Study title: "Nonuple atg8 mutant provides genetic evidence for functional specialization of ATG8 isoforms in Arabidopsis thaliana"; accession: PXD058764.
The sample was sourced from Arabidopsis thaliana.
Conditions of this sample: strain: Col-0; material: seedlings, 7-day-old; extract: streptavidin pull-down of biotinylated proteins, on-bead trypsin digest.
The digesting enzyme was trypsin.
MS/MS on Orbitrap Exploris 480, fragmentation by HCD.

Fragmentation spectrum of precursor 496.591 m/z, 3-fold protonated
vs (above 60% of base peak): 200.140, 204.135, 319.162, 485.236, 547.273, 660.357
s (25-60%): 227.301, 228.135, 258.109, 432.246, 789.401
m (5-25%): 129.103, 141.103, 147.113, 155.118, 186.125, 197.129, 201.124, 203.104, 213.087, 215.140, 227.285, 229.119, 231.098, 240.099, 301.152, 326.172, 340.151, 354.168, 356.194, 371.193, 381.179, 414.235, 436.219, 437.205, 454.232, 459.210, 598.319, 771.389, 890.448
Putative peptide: NIQELTELDIDGK
Reliability: 0.99
Molecular formula: C63H106N16O25 | Theoretical neutral mass: 1486.7515 Da | Matched intensity: 84% | Cleavages seen: 11 of 12 | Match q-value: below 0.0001 | Order not fixed by the main ion series: N1-I2
Fragment ions: 129.103 is y1-H2O, 147.113 is y1, 186.125 is y2-H2O, 197.129 is internal LT-H2O, 200.140 is a2, 201.124 is internal LD-CO, 203.104 is internal TE-CO, 204.135 is y2, 213.087 is internal TE-H2O, 215.140 is internal LT, 228.135 is b2, 229.119 is internal LD, 231.098 is internal TE, 240.099 is internal QE-H2O, 258.109 is internal QE, 301.152 is y3-H2O, 319.162 is y3, 356.194 is b3, 371.193 is internal IQE, 414.235 is y4-H2O, 432.246 is y4, 459.210 is internal TELD, 485.236 is b4, 547.273 is y5, 598.319 is b5, 660.357 is y6, 771.389 is y7-H2O, 789.401 is y7, 890.448 is y8